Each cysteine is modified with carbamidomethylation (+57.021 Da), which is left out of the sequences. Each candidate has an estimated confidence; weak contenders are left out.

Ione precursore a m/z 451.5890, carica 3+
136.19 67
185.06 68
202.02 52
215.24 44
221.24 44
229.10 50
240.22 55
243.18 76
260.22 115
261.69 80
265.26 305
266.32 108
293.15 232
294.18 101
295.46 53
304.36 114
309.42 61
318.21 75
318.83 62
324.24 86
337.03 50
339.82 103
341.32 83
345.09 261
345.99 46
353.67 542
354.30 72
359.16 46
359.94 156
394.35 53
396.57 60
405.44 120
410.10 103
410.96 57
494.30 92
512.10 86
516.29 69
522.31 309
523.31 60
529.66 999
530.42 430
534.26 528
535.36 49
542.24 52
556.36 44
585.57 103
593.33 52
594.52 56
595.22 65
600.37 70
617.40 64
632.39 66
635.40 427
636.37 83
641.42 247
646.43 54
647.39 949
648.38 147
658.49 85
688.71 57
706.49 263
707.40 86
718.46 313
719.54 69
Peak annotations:
647.39 y5
353.67 b6++
534.26 y4
635.40 b5
718.46 y6
522.31 b4
265.26 b2
706.49 b6
359.94 y6++
648.38 y5 isotope
494.30 a4
707.40 b6 isotope
324.24 y5++
636.37 b5 isotope
261.69 b4++
318.21 b5++
719.54 y6 isotope
516.29 y4-H2O
136.19 Y immonium
617.40 b5-H2O
523.31 b4 isotope
394.35 b3
535.36 y4 isotope
556.36 b9++
Best match: K[Label:13C(6)15N(2)]QEQLAIEYSK[Label:13C(6)15N(2)]
Confidence: 99%
Mods: a heavy SILAC label on K1 and a heavy SILAC label on K11
Molecular formula: C47[13C]12H97N11[15N]4O20
Calculated monoisotopic mass: 1351.7318 Da
Error: +9.8 ppm
Matched intensity: 51%
Source protein: Methylcytosine dioxygenase TET1 (Tet1, Q3URK3)
Protein's organism: Mus musculus

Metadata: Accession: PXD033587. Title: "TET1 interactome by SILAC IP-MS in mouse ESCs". Origin (species): Mus musculus. Sample details: material: embryonic stem cells; silac mix: empty vector IP (light) vs Tet1 FLAG IP (heavy). The sample was digested using trypsin. Recorded with CID fragmentation (instrument: LTQ Orbitrap Velos). Expect fragment mass errors of up to 0.5 m/z.